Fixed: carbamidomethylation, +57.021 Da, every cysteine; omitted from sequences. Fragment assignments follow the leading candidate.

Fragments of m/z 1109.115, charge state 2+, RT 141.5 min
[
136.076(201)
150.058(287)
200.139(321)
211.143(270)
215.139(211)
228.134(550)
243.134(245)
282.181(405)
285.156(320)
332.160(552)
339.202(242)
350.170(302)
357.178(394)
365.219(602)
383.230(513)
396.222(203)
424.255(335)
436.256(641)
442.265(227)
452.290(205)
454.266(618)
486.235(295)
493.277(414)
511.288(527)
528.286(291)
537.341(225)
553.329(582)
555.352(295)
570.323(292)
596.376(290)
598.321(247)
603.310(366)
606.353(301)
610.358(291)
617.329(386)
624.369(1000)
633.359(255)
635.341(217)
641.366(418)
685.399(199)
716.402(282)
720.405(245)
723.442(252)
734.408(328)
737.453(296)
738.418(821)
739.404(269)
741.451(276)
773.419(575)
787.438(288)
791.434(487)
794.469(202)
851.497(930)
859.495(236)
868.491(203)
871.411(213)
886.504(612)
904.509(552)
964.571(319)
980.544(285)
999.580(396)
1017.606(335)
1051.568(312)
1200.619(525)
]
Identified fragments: 136.076 is imm(Y), 150.058 is y1+, 228.134 is internal AVG, 282.181 is internal PIA, 285.156 is internal GIN, 332.160 is b3-H2O+, 350.170 is b3+, 357.178 is internal NIE, 383.230 is internal PIAT, 454.266 is internal PIATA, 511.288 is internal PIATAG, 617.329 is b6-H2O+, 635.341 is b6+, 716.402 is b7-H2O+, 734.408 is b7+, 773.419 is b8-H2O+, 791.434 is b8+, 886.504 is b9-H2O+, 904.509 is b9+, 999.580 is b10-H2O+, 1017.606 is b10+, 1200.619 is y12+
Putative peptide: YSVLTAVGLLPIATAGINIEAM (confidence 0.90)
PTMs: none | Chemical formula: C101H169N23O30S | Calculated mass: 2216.2126 Da | Share of listed intensity explained: 39% | Termini: one end was not made by the enzyme | Stretches of unproven order: Y1-V3, L4-A6, P11-A21

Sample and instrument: The origin of the sample is Staphylococcus aureus. 100 µg protein reduced (DTT), alkylated (iodoacetamide), trypsin digested, C18 cleaned; 500 ng on 50 cm PepMap C18 nanoLC, 155 min gradient; Orbitrap Fusion Lumos DDA, HCD, MS1 120k, MS2 30k. Proteolytic enzyme: trypsin. The experiment used Orbitrap Fusion Lumos as its mass spectrometer.